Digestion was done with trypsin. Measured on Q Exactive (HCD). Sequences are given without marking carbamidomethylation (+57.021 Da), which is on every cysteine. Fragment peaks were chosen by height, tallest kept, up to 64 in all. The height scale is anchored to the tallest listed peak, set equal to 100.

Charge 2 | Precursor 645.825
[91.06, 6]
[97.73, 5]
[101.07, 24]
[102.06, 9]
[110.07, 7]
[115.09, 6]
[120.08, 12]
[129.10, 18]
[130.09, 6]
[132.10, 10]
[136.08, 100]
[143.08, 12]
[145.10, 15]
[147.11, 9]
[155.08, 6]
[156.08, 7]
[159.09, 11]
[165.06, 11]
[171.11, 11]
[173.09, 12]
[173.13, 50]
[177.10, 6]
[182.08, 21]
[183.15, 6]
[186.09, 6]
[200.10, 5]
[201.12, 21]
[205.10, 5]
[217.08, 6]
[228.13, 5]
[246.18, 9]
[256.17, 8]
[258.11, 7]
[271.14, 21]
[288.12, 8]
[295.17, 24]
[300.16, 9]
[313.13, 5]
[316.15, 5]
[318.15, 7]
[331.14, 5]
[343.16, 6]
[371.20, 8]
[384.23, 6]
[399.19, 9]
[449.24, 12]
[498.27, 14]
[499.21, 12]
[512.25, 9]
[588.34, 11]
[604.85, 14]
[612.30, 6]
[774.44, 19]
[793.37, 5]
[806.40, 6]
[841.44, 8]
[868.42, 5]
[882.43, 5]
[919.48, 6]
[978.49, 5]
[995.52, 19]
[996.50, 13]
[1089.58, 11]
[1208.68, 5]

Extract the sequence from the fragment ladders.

The precursor sits at m/z 645.825 with charge 2+, so the neutral mass is 1289.635 Da.

y-ion ladder, read starting at the C-terminus, from H2O plus a proton (19.018):
y1 182.08: +163.06 = Y
y2 295.17: +113.09 = L/I
y(n) 793.37: +498.20 = a gap that this step does not resolve
From the final y ion to the whole peptide (MH+): 497.27 = a gap that this step does not resolve

b series, N-terminal end first, starting from the mass of a proton (1.007):
b2 143.08: +142.07 = tentatively A + A
b3 271.14: +128.06 = Q
b4 384.23: +113.09 = L/I
b5 498.27: +114.04 = N
b(n) 868.42: +370.15 = a gap that this step does not resolve
(MH+ - H2O) less the final b ion: 404.21 = a gap that this step does not resolve

Across the two ladders, b 868.42 to the complement of y 295.17: 128.06 = Q

Partial sequence: (142.07 Da)QLN(370.15 Da)QLY. Mass does not tell L from I, so L stands for either.

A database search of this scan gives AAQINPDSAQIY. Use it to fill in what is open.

142.07 Da is AA, whose residues add up to 142.074.
370.15 Da is PDSA, whose residues add up to 370.149.
Its calculated mass is 1289.625 Da, and the precursor gives 1289.635.

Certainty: 99%
Interpreted peaks: y1 = 182.08; y2 = 295.17; y7 = 793.37; b2 = 143.08; b3 = 271.14; b4 = 384.23; b5 = 498.27; b9 = 868.42; a2 = 115.09; int PDSAQ = 499.21; int PDSAQI = 612.30; imm Q = 101.07; imm Y = 136.08